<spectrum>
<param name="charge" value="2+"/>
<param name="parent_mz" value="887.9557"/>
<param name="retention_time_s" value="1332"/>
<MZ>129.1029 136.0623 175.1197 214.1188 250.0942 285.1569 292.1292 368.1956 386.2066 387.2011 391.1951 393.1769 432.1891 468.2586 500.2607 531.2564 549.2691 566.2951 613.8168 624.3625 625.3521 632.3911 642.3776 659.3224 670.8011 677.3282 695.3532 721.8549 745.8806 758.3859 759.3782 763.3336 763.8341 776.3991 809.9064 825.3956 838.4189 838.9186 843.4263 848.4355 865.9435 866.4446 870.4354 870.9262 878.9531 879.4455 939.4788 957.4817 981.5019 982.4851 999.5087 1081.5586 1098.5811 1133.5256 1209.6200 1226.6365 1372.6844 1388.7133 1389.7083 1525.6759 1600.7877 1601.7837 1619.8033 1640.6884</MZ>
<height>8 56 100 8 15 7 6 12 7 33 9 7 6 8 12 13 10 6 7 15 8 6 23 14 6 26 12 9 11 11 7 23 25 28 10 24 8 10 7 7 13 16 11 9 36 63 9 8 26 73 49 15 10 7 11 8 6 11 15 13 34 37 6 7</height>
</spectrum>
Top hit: VGGATYQVPMEVRPDR (99%)
PTMs: none
Bond coverage: 11 of 15
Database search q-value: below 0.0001
From protein: Small ribosomal subunit protein uS7 (rpsG, Q72CI4)
Organism: Nitratidesulfovibrio vulgaris
Precursor neutral mass: 1773.897 Da
Residues the ladder does not order: P9-E11, V12-R13, P14-D15
Peak annotations: 175.1197 y1, 387.2011 y3, 642.3776 y5, 999.5087 y8, 500.2607 y8²⁺, 1098.5811 y9, 1226.6365 y10, 613.8168 y10²⁺, 1389.7083 y11, 695.3532 y11²⁺, 745.8806 y12²⁺, 809.9064 y14²⁺, 838.4189 y15²⁺, 214.1188 b3, 285.1569 b4, 386.2066 b5, 549.2691 b6, 677.3282 b7, 776.3991 b8, 1133.5256 b11, 1388.7133 b13, 1600.7877 b15, 624.3625 y5-H2O, 625.3521 y5-NH3, 981.5019 y8-H2O, 982.4851 y8-NH3, 1081.5586 y9-NH3, 1209.6200 y10-NH3, 1372.6844 y11-NH3, 1601.7837 y14-NH3, 368.1956 b5-H2O, 531.2564 b6-H2O, 659.3224 b7-H2O, 758.3859 b8-H2O, 759.3782 b8-NH3, 129.1029 a2, 878.9531 prec-H2O²⁺, 879.4455 prec-NH3²⁺, 292.1292 internal YQ, 393.1769 internal TYQ, 468.2586 internal VRPD, 838.9186 y15²⁺ 13C

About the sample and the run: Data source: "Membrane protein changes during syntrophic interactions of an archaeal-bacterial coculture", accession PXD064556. Organisms in this study: Nitratidesulfovibrio vulgaris str. Hildenborough and Methanococcus maripaludis S2. Experimental condition: material: whole cells; medium: CCMA medium, anaerobic, 37 °C; time: stationary phase. Enzyme used for proteolysis: trypsin. Fragmentation by HCD; spectra measured on Orbitrap Exploris 480.